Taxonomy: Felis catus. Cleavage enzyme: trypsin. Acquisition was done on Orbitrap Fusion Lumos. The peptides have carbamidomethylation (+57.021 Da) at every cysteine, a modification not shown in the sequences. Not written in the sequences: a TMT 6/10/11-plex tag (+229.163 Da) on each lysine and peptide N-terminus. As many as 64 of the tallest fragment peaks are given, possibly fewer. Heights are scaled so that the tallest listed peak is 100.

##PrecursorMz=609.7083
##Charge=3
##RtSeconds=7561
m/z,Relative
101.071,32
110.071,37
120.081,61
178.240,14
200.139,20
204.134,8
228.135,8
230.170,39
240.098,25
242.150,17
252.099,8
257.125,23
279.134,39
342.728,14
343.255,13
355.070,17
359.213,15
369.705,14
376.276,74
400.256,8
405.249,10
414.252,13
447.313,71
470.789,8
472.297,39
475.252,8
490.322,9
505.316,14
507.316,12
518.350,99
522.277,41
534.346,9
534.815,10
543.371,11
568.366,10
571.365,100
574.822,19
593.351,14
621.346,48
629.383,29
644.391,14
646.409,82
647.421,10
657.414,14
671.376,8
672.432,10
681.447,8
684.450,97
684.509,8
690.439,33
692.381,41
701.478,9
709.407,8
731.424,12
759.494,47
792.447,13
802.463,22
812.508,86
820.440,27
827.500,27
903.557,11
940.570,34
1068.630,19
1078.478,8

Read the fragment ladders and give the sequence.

For the precursor at m/z 609.7083 in charge state 3+, the neutral mass is 1826.103 Da.

We read the y series from the C-terminus, starting from water plus a proton (19.018):
y1 376.276: +357.258 = K(+229.16)
y2 447.313: +71.037 = A
y3 518.350: +71.037 = A
y4 646.409: +128.059 = Q
y5 759.494: +113.085 = L/I
How far from the last y ion to MH+? 1067.62 = a gap, not read here

The b-ion series, read from the N-terminus, with a start of 1.007 (one proton):
b1 343.255: +342.248 = L/I with the terminal +229.16
b2 472.297: +129.042 = E
b3 571.365: +99.068 = V
b4 684.450: +113.085 = L/I
b5 812.508: +128.058 = Q
b6 940.570: +128.062 = Q
b7 1068.630: +128.060 = Q

The matched peptide is LEVLQQQLQAAK, calculated mass 1826.103 Da. Note that the steps do not separate L from I.

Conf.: very high, 99%
Annotated peaks: immonium Q = 101.07; intact tag = 230.17; int LQ = 242.15; int QQ = 257.13; b1 = 343.26; y1 = 376.28; y2 = 447.31; b2 = 472.30; y3 = 518.35; a3 = 543.37; b3 = 571.37; y4-NH3 = 629.38; y4 = 646.41; b4 = 684.45; y5 = 759.49; b5 = 812.51; b6 = 940.57; b7 = 1068.63